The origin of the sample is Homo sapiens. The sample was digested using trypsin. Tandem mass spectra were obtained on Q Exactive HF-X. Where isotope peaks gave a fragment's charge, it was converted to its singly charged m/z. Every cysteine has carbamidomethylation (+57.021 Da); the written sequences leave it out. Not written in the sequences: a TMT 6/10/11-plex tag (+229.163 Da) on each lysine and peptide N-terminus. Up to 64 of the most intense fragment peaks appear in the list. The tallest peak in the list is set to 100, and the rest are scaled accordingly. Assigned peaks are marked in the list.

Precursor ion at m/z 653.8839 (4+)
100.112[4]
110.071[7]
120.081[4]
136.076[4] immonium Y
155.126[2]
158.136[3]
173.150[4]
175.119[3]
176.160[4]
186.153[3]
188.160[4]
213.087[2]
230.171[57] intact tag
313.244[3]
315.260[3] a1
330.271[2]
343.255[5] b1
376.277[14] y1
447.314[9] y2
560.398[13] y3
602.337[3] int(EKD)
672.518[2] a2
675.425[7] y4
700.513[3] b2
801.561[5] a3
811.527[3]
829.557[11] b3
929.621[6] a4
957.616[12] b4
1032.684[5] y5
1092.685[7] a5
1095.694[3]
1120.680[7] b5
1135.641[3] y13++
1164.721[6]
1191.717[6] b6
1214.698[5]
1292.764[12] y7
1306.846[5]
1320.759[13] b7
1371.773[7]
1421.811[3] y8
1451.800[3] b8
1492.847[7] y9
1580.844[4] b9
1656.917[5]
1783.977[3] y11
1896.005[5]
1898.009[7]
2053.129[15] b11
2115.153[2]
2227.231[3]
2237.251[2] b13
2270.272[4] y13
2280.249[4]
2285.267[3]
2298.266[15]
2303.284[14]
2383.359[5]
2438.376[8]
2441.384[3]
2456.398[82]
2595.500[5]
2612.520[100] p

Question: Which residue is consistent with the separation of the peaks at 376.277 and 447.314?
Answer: Difference 71.037, in line with alanine (A) (residue mass 71.037).

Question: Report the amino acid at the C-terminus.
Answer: K, that is, lysine.

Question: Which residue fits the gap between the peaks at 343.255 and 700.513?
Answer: A difference of 357.258 is observed; it matches lysine (K) with a TMT 6/10/11-plex tag, residue mass 357.258.

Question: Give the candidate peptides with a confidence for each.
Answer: {"LKEQYAEMEKDLAK": 0.99}

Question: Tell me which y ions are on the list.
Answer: y1, y2, y3, y4, y5, y7, y8, y9, y11 and y13.

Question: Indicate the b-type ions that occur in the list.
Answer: b1, b2, b3, b4, b5, b6, b7, b8, b9, b11 and b13.

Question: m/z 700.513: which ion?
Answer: m/z 700.513 is b2: the first 2 residues (LK), charge 1+.